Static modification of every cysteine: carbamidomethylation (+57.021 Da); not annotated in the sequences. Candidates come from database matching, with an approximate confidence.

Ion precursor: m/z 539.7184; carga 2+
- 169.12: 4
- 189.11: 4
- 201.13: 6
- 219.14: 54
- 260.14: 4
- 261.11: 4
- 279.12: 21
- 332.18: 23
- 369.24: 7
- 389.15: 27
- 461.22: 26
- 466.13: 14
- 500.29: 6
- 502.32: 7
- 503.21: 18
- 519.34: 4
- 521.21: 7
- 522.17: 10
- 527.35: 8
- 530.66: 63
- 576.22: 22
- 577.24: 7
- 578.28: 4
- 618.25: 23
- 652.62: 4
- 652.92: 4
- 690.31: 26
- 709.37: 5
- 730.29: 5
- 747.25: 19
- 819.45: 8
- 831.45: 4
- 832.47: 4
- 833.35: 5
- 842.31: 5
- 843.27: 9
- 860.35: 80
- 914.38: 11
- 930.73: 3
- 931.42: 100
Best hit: GMAENDEIAE, 0.99
Mods: none
Calculated monoisotopic mass: 1077.4285 Da
Mass error: -5.8 ppm
Protein's organism: Prymnesium parvum
Observed mass: 1077.422 Da
Residues whose order the peaks leave open: G1-M2
Ions assigned: b2 = 189.11 | y2-H2O = 201.13 | y2 = 219.14 | b3 = 260.14 | y3 = 332.18 | b4 = 389.15 | y4 = 461.22 | b5 = 503.21 | p-H2O++ = 530.66 | y5 = 576.22 | y5 isotope = 577.24 | b6 = 618.25 | y6 = 690.31 | b7-NH3 = 730.29 | b7 = 747.25 | y7 = 819.45 | b8-H2O = 842.31 | b8-NH3 = 843.27 | b8 = 860.35 | b9-NH3 = 914.38 | b9 = 931.42

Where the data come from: The sample analysed here came from Prymnesium parvum. Experimental condition: strain: 12B1; material: lyophilized cell pellet; extract: tryptic peptides (urea/SDS lysate). Protease: trypsin. Instrument = Orbitrap Fusion; fragmentation = CID. The fragment scans are low resolution (about ±0.5 m/z).